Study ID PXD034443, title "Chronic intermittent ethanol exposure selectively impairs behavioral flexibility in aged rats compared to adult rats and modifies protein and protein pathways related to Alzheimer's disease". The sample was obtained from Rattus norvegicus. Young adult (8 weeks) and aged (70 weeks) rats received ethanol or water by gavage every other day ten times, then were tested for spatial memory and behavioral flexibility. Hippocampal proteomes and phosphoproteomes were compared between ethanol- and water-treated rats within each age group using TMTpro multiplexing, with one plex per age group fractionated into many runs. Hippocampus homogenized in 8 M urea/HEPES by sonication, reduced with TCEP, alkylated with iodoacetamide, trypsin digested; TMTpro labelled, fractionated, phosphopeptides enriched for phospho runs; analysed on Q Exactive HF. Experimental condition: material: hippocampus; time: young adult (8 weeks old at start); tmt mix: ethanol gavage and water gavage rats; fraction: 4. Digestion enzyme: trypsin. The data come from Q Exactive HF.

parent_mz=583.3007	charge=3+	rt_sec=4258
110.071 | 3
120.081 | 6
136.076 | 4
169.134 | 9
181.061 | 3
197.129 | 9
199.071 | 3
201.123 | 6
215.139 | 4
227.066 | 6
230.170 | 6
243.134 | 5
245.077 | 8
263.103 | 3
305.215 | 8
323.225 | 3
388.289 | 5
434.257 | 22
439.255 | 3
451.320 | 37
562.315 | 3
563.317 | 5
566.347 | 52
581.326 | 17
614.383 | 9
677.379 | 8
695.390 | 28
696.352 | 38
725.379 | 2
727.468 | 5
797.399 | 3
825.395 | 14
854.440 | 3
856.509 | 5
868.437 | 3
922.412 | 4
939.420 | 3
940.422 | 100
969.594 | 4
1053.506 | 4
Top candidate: [+304.2071]-EFDEDLEDK[+304.2071] (99%)
Formula: C64[13C]14H120N12[15N]4O28
Explained intensity: 80%
Bond coverage: 8 of 8
Measured neutral mass: 1746.880 Da
Stretches of unproven order: none
Annotated peaks: 451.320 = y1, 566.347 = y2, 695.390 = y3, 434.257 = b1, 581.326 = b2, 696.352 = b3, 825.395 = b4, 940.422 = b5, 1053.506 = b6, 677.379 = y3-H2O, 563.317 = b2-H2O, 922.412 = b5-H2O, 797.399 = a4, 215.139 = LE-CO internal, 227.066 = DE-H2O internal, 243.134 = LE internal, 245.077 = DE internal, 263.103 = FD internal, 120.081 = imm(F), 305.215 = intact tag